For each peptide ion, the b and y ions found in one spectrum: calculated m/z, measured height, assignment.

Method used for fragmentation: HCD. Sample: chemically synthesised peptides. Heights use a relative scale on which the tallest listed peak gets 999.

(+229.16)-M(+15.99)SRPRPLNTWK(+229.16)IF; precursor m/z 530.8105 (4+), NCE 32
(166.086, 500) y1; (279.170, 250) y2; (614.691, 999) b11+++; (636.428, 749) y3

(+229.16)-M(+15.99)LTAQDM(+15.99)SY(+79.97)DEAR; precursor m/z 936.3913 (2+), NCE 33
(175.119, 500) y1; (246.156, 739) y2; (375.199, 999) y3; (377.206, 480) b1; (490.226, 60) y4;
(490.290, 240) b2; (591.337, 270) b3; (662.374, 180) b4; (733.255, 160) y5; (790.433, 180) b5;
(820.287, 150) y6; (905.460, 460) b6; (967.323, 400) y7; (1052.495, 40) b7; (1082.350, 60) y8;
(1281.445, 140) y10; (1382.493, 120) y11; (1495.577, 90) y12; (1497.584, 70) b10

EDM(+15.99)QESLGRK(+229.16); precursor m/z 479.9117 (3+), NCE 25
(245.077, 33) b2; (266.692, 33) y2++; (295.203, 246) y3++; (351.745, 180) y4++; (376.276, 65) y1;
(395.261, 917) y5++; (459.782, 884) y6++; (523.811, 999) y7++; (597.329, 246) y8++; (654.843, 115) y9++

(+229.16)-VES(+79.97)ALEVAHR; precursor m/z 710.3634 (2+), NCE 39
(175.119, 999) y1; (312.178, 130) y2; (329.239, 340) b1; (383.215, 120) y3; (458.281, 240) b2;
(482.283, 320) y4; (611.326, 90) y5; (724.410, 60) y6; (795.447, 120) y7

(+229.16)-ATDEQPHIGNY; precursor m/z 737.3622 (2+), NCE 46
(182.081, 10) y1; (301.207, 170) b1; (402.255, 140) b2; (517.282, 999) b3; (646.325, 619) b4;
(774.383, 460) b5

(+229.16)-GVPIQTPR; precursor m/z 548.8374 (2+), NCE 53
(175.119, 180) y1; (272.172, 170) y2; (287.192, 509) b1; (373.219, 20) y3; (386.260, 999) b2;
(483.313, 80) b3; (501.278, 20) y4; (596.397, 120) b4; (614.362, 10) y5; (711.415, 40) y6;
(724.456, 20) b5

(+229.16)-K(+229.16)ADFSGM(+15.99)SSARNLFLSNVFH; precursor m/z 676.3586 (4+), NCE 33
(156.077, 999) y1; (294.218, 20) b1++; (303.145, 270) y2; (387.250, 260) b3++; (402.214, 20) y3;
(460.784, 10) b4++; (504.300, 20) b5++; (532.811, 20) b6++; (538.289, 20) b11+++; (576.303, 20) b12+++;
(603.289, 20) y5; (606.328, 20) b7++; (613.998, 60) b13+++; (663.021, 90) b14+++; (693.360, 20) b9++;
(700.715, 90) b15+++; (702.873, 10) y12++; (716.373, 20) y6; (729.726, 150) b16+++; (767.740, 360) b17+++;
(773.492, 20) b3; (800.763, 100) b18+++; (863.441, 10) y7; (994.027, 20) b14++; (1050.569, 20) b15++;
(1090.568, 10) y9; (1094.085, 30) b16++; (1151.107, 120) b17++; (1200.641, 20) b18++

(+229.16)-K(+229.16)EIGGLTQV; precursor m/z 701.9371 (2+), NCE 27
(246.145, 120) y2; (347.193, 100) y3; (443.792, 40) b4++; (472.302, 50) b5++; (528.845, 230) b6++;
(574.320, 20) y6; (579.368, 420) b7++; (587.428, 40) b1; (643.398, 999) b8++; (687.404, 20) y7;
(716.471, 50) b2; (829.555, 40) b3; (886.576, 20) b4; (943.598, 20) b5; (1056.682, 70) b6;
(1157.729, 70) b7

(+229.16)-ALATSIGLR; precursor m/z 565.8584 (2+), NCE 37
(175.119, 999) y1; (288.203, 60) y2; (301.207, 539) b1; (345.224, 40) y3; (414.291, 330) b2;
(458.309, 80) y4; (485.328, 180) b3; (545.341, 190) y5; (586.376, 200) b4; (646.388, 170) y6;
(673.408, 460) b5; (717.425, 280) y7; (786.492, 220) b6; (830.509, 330) y8; (843.514, 490) b7;
(956.598, 180) b8

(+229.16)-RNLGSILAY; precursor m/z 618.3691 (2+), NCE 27
(182.081, 120) y1; (253.118, 140) y2; (335.714, 10) b4++; (366.202, 20) y3; (379.230, 50) b5++;
(386.271, 10) b1; (435.772, 250) b6++; (492.314, 789) b7++; (500.314, 10) b2; (527.832, 999) b8++;
(613.398, 20) b3; (670.420, 10) b4; (757.452, 50) b5; (870.536, 200) b6; (983.620, 190) b7;
(1054.657, 70) b8

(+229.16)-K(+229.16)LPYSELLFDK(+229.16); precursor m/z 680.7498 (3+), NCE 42
(294.218, 480) b1++; (350.760, 509) b2++; (376.276, 999) y1; (399.286, 100) b3++; (480.818, 300) b4++;
(491.303, 350) y2; (524.334, 390) b5++; (587.428, 340) b1; (588.855, 969) b6++; (638.371, 450) y3;
(645.397, 250) b7++; (700.512, 160) b2; (701.939, 40) b8++; (751.455, 200) y4; (832.987, 10) b10++;
(864.539, 70) y5; (960.628, 30) b4; (993.582, 30) y6; (1047.660, 20) b5; (1080.614, 40) y7;
(1176.703, 60) b6; (1243.677, 10) y8; (1289.787, 20) b7; (1340.730, 40) y9

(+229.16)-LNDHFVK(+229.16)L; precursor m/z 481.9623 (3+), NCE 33
(132.102, 120) y1; (245.184, 30) y2++; (343.254, 30) b1; (355.195, 999) b4++; (428.729, 410) b5++;
(436.781, 70) y5++; (457.297, 40) b2; (478.264, 90) b6++; (489.360, 799) y2; (572.324, 949) b3;
(588.428, 749) y3; (709.383, 330) b4; (735.497, 370) y4; (856.451, 20) b5